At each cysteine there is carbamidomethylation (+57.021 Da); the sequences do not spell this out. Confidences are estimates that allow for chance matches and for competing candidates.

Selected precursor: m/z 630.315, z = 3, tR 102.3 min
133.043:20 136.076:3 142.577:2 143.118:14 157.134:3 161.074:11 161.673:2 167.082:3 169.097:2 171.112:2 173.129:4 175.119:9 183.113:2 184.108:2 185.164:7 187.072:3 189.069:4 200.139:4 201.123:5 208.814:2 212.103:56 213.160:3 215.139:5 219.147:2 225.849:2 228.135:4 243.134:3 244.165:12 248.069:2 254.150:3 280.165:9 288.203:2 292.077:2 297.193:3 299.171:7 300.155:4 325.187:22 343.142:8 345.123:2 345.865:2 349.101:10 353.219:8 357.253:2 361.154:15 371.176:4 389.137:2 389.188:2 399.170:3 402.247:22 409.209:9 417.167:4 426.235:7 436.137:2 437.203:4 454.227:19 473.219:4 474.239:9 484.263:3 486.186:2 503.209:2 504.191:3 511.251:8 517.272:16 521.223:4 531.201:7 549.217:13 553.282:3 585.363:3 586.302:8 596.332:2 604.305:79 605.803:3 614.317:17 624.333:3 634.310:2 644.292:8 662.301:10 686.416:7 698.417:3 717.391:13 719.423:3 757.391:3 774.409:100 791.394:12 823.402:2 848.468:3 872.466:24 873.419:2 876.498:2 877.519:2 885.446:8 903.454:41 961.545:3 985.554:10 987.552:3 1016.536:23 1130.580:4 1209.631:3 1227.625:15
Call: GMCSLIPNLEGISDNIR [99%]
Mods: only the fixed ones
Molecular formula: C78H133N23O27S2
Calculated monoisotopic mass: 1887.9183 Da
Share of listed intensity explained: 76%
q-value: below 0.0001
Protein match: Polyphosphate kinase (ppk, P0A7B2)
Protein positions: 565-581
Taxon: Escherichia coli
Residues whose order the peaks leave open: G1-M2
Identified fragments:
774.409: y7
604.305: y5
212.103: internal PN
903.454: y8
1016.536: y9
325.187: internal IPN
402.247: y3
133.043: immonium C(cam)
454.227: internal PNLE
614.317: y11++
517.272: y4
361.154: internal CSL
1227.625: y11
143.118: internal GI-CO
717.391: y6
549.217: b5
161.074: a2
662.301: b6
349.101: b3
175.119: y1
474.239: internal CSLI
511.251: internal PNLEG
586.302: y5-H2O
885.446: y8-H2O
644.292: b6-H2O
343.142: internal CSL-H2O
531.201: b5-H2O
201.123: internal SL
215.139: internal LE-CO
521.223: a5
1130.580: y10
228.135: internal NL
173.129: internal SL-CO
189.069: b2
300.155: internal LEG
200.139: internal NL-CO
187.072: internal EG
757.391: y7-NH3
1209.631: y11-H2O
243.134: internal LE
624.333: internal PNLEGI
605.803: y11-NH3++
436.137: b4
634.310: a6
171.112: internal GI
184.108: internal PN-CO
183.113: internal SL-H2O
288.203: y2
248.069: internal CS
292.077: internal MC

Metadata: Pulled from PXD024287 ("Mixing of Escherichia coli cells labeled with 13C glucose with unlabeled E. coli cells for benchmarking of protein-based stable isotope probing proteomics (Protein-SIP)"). The sample comes from Escherichia coli. The sample: strain: K-12; material: cell pellet; medium: M9 minimal medium with glucose. Digestion of the proteins employed trypsin. The peptide ions were fragmented by HCD; the mass spectrometer was Q Exactive Plus.